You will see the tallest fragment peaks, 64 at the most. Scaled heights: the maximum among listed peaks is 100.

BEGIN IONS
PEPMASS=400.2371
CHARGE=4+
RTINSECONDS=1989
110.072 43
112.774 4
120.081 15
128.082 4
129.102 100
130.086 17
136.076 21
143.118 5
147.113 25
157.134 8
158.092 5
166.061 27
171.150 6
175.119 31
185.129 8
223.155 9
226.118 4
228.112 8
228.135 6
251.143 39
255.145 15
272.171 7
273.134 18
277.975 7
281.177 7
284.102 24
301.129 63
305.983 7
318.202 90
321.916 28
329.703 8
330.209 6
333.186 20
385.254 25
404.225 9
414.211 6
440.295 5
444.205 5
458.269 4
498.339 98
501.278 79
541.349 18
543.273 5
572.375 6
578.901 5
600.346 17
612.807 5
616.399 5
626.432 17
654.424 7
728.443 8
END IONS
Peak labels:
y(1): 175.119
y(3): 333.186
y(4): 404.225
y(5): 501.278
y(5)++: 251.143
y(6): 600.346
y(7): 728.443
y(8)+++: 281.177
b(2): 185.129
y(1)-NH3: 158.092
a(2): 157.134
internal PAG: 226.118
internal ADKE: 444.205
Candidate sequences:
- IADKEVTIKVPAGTR 99%
PTMs: none | Chemical formula: C70H124N20O22 | Theoretical neutral mass: 1596.9199 Da | Cleavages seen: 8 of 14 | Protein: von Willebrand factor A domain-containing protein 8 (VWA8, A3KMH1) | Species: Homo sapiens | Order not fixed by the main ion series: I1-A2, D3-T7, G13-T14

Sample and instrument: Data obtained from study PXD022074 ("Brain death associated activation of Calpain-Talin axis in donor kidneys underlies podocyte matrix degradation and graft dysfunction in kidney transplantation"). Organism: Homo sapiens. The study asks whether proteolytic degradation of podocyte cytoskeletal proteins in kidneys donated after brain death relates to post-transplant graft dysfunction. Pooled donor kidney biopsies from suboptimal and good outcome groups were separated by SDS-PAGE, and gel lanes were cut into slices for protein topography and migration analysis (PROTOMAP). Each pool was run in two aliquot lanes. Sample details: run type: fraction series; material: kidney cortex biopsy, pooled; fraction: gel slice 05. Cleavage enzyme: trypsin. Note that the instrument was Q Exactive HF.